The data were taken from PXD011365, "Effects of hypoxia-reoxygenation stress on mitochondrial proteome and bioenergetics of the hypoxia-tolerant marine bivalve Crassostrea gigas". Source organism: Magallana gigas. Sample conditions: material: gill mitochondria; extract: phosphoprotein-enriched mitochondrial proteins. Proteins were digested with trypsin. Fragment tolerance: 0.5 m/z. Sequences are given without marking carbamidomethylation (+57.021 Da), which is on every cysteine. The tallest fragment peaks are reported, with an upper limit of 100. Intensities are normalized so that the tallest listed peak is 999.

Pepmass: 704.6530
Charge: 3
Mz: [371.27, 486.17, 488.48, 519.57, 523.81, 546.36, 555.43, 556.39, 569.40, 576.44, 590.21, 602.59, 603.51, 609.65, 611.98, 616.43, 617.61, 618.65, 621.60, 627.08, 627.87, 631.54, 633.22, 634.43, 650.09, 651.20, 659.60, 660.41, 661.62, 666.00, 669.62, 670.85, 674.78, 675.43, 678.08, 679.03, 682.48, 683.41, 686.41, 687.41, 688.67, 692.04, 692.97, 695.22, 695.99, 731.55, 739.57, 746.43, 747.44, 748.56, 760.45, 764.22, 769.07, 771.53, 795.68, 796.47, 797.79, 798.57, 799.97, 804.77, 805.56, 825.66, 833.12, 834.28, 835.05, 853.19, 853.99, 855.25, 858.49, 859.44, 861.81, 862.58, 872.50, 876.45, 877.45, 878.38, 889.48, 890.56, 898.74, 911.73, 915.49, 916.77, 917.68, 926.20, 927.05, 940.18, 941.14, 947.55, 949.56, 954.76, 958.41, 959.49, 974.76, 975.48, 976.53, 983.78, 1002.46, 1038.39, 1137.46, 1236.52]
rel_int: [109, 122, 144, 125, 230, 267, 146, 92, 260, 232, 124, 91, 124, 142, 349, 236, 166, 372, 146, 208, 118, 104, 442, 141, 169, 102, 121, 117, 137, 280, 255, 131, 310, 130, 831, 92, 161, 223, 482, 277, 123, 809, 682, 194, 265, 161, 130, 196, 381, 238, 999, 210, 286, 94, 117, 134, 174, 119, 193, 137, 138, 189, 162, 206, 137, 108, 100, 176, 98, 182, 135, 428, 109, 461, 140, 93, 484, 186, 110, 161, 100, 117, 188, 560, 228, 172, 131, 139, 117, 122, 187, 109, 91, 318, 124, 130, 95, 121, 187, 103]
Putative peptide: EMGADFINCVVENGGDLGSK
P(correct): 0.99
Formula: C87H138N24O33S2
Error: +3.4 ppm
Species: Magallana gigas
Precursor neutral mass: 2110.937 Da
Stretches of unproven order: E1-M2, G3-A4, D5-I7, N8-C9, N13-G14, G15-G18, S19-K20
Interpreted peaks:
576.44,y6
747.44,y8
876.45,y9
975.48,y10
488.48,y10^2+
674.78,y13^2+
862.58,y16^2+
926.20,y18^2+
1038.39,b9
1137.46,b10
569.40,b10^2+
1236.52,b11
618.65,b11^2+
683.41,b12^2+
769.07,b14^2+
940.18,b18^2+
859.44,y9-NH3
486.17,b5-H2O
633.22,y7 or b6-H2O
731.55,y14^2+ or b13-H2O^2+
748.56,y8 13C
877.45,y9 13C
976.53,y10 13C